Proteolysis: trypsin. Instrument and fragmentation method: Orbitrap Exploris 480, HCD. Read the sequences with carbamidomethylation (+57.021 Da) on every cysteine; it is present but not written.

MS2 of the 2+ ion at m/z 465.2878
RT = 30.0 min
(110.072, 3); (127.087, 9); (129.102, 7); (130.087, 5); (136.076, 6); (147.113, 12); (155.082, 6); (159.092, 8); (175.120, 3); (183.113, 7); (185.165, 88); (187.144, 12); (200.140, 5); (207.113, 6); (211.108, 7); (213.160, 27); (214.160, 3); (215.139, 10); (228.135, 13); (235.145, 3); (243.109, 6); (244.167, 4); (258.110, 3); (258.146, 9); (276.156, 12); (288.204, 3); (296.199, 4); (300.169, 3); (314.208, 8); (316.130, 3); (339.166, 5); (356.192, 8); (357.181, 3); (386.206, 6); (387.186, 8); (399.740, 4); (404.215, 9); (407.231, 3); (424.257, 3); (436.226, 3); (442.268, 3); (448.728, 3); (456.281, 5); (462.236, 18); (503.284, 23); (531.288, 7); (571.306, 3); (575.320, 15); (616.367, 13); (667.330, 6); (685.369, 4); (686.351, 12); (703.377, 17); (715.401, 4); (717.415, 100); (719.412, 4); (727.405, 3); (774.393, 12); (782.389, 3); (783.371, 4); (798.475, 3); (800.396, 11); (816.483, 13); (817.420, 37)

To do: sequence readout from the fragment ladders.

Precursor neutral mass is 928.561 Da (m/z 465.2878, charge state 2+).

y series, C-terminal residue first, counted from water plus a proton (19.018):
y1 147.113: +128.095 = K
y2 276.156: +129.043 = E
y3 404.215: +128.059 = Q
y4 503.284: +99.069 = V
y5 616.367: +113.083 = L/I
y6 717.415: +101.048 = T
y7 816.483: +99.068 = V
Delta (MH+ - last y): 113.09 = L/I

b ladder (N-terminus first), start = proton (1.007):
b2 213.160: +212.153 = a gap (could be L/I + V, in either order)
b3 314.208: +101.048 = T

Assigned peptide LVTLVQEK, theoretical mass 928.559 Da. Telling L from I takes more than these masses.

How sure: 99%
Marked peaks: 129.102: y1-H2O | 130.087: y1-NH3 | 147.113: y1 | 185.165: a2 | 187.144: internal TL-CO | 213.160: b2 | 215.139: internal TL | 258.110: internal QE | 258.146: y2-H2O | 276.156: y2 | 296.199: b3-H2O | 314.208: b3 | 386.206: y3-H2O | 387.186: y3-NH3 | 399.740: y7-H2O++ | 404.215: y3 | 442.268: internal TLVQ | 456.281: parent-H2O++ | 503.284: y4 | 616.367: y5 | 717.415: y6 | 798.475: y7-H2O | 816.483: y7
Probable second peptide in the scan: LNQLWEK (2+), giving 228.135: b2 | 356.192: b3 | 462.236: y3 | 575.320: y4 | 703.377: y5 | 817.420: y6